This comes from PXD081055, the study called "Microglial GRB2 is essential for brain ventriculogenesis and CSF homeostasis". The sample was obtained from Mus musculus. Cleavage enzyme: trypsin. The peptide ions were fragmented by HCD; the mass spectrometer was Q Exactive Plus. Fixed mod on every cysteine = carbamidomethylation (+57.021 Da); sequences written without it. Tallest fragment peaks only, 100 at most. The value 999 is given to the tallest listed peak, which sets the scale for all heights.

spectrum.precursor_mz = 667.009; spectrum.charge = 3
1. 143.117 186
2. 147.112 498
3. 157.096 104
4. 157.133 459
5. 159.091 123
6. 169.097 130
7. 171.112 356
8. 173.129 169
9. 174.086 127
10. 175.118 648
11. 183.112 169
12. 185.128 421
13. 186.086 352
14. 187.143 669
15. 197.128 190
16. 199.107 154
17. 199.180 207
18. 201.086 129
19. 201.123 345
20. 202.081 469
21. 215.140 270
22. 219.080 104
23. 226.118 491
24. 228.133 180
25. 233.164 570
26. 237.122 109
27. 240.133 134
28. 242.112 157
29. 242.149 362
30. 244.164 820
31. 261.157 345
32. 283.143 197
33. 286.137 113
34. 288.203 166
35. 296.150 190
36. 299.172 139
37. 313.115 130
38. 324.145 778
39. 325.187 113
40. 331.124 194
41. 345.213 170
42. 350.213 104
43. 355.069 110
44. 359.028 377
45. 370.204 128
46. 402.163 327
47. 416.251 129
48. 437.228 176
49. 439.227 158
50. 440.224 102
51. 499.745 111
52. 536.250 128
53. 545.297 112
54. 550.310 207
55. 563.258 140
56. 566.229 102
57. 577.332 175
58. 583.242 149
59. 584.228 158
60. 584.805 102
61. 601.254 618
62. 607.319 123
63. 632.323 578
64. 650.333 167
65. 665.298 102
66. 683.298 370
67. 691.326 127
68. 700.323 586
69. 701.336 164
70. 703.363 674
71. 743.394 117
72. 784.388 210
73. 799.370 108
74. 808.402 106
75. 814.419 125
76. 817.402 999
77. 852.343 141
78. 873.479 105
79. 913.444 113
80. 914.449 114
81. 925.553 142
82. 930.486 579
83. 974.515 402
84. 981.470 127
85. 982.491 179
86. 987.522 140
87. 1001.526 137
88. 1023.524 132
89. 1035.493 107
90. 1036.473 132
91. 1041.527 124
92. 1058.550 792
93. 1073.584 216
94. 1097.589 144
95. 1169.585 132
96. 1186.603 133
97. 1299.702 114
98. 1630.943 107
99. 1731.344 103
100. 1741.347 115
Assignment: NSEAQAVIQGALNASEATPK - 99%
Modifications: none
Chemical formula: C83H139N25O32
Calculated monoisotopic mass: 1998.0018 Da
Intensity explained: 40%
Backbone bonds with an ion: 17 of 19
Protein: Neuron navigator 1 (Nav1, Q8CH77)
Order taken from the database: N1-S2, Q5-A6
Ions assigned:
m/z 147.112: y1
m/z 174.086: a2
m/z 202.081: b2
m/z 242.149: GAL internal
m/z 244.164: y2
m/z 299.172: QAV internal
m/z 313.115: b3-18
m/z 331.124: b3
m/z 345.213: y3
m/z 402.163: b4
m/z 416.251: y4
m/z 545.297: y5
m/z 583.242: b6-18
m/z 584.228: b6-17
m/z 584.805: y12-18^2
m/z 601.254: b6
m/z 632.323: y6
m/z 683.298: b7-17
m/z 700.323: b7
m/z 703.363: y7
m/z 817.402: y8
m/z 930.486: y9
m/z 981.470: b10-17
m/z 1001.526: y10
m/z 1041.527: y11-17
m/z 1058.550: y11
m/z 1169.585: y12-17
m/z 1186.603: y12
m/z 1299.702: y13